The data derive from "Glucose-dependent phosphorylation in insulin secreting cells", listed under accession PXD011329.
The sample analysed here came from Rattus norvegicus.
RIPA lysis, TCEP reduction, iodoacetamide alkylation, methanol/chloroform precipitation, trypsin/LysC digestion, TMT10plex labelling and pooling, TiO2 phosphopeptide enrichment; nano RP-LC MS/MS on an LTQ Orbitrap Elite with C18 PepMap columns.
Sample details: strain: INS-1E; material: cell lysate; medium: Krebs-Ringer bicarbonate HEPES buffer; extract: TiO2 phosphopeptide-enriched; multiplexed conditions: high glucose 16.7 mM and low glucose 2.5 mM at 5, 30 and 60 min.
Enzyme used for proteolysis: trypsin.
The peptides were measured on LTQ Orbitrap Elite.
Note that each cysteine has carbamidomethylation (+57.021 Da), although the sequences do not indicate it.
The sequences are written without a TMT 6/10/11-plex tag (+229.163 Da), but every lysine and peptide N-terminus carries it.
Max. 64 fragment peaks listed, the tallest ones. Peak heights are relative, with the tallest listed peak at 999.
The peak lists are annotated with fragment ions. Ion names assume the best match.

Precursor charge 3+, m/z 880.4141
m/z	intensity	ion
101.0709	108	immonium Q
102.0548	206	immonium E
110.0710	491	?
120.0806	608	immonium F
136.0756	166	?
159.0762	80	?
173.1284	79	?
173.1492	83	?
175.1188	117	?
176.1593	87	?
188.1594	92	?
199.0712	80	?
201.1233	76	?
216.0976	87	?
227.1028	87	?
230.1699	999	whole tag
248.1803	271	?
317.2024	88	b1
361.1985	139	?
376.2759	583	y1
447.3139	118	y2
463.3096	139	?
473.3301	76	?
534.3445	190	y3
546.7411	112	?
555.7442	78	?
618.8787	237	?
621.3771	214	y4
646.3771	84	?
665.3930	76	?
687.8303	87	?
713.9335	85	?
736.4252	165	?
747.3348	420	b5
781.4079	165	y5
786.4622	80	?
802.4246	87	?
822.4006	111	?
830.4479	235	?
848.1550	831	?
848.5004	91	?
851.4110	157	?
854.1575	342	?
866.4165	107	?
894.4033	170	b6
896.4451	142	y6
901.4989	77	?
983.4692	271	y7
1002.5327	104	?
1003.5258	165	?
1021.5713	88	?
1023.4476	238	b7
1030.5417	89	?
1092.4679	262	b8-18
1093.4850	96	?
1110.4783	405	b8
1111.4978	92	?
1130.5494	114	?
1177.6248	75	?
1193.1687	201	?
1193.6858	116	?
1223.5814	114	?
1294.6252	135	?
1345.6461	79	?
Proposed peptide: SGEEDFESLASQFSDCSSAK
P(correct): 0.99
Other possibilities: nothing close
PTMs: only the fixed ones
Elemental formula: C105[13C]8H173N25[15N]2O43S
Calculated mass: 2638.2110 Da
Mass error: +3.6 ppm
Source protein: Peptidyl-prolyl cis-trans isomerase (Pin1, B0BNL2)
Location: 100-119
Protein's organism: Rattus norvegicus
Residues the ladder does not order: G2-D5, L9-F13